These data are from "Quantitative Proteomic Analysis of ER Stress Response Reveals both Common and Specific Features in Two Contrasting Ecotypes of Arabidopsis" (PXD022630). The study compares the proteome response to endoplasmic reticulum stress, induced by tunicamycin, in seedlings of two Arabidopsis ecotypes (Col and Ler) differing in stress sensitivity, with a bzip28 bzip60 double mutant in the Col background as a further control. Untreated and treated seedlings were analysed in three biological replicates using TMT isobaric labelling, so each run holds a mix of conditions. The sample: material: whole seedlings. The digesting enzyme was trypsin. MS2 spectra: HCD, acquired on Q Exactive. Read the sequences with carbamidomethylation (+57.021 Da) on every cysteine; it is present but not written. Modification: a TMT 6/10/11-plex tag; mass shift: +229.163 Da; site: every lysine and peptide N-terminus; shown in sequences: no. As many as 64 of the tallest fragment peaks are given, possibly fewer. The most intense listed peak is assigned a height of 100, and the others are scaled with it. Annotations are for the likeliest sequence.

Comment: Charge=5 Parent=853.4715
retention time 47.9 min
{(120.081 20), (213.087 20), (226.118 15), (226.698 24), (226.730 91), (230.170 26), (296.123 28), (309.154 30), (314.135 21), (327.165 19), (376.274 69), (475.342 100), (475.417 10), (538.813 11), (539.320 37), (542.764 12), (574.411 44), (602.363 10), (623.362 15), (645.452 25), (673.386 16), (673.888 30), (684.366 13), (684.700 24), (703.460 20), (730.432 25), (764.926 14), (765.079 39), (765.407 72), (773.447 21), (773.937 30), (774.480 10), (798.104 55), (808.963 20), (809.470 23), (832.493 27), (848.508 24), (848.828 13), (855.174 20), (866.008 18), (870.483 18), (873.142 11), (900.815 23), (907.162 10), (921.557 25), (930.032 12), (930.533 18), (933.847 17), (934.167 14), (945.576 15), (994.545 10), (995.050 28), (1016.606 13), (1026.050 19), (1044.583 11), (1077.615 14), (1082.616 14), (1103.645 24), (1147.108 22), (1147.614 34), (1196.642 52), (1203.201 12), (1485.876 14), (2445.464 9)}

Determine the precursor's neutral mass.
4262.321 Da [(m/z − 1.00728) × 5].

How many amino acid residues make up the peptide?
Residue count: 32.

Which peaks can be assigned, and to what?
y1 (376.274), y2 (475.342), y3 (574.411), y4 (645.452), y5 (774.480), y6 (921.557), y12++ (773.447), b4 (673.386), b7++ (542.764), b11++ (870.483), b14++ (1026.050), b14+++ (684.366), b16++ (1147.108), b16+++ (765.079), b17++ (1196.642), b17+++ (798.104), b19+++ (873.142), y8-H2O (1103.645), internal PD (213.087), internal PQ (226.118), internal PDT-H2O (296.123), internal PQT-H2O (309.154), internal PDT (314.135), internal PQT (327.165), internal PQTVL (539.320), Imm-F (120.081), tag ion (230.170), b14+++ 13C (684.700), b16+++ 13C (765.407), y12++ 13C (773.937), b16++ 13C (1147.614)

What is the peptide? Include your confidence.
#1 IVCANCHLANKPVDIEVPQTVLPDTVFEAVVK (0.99)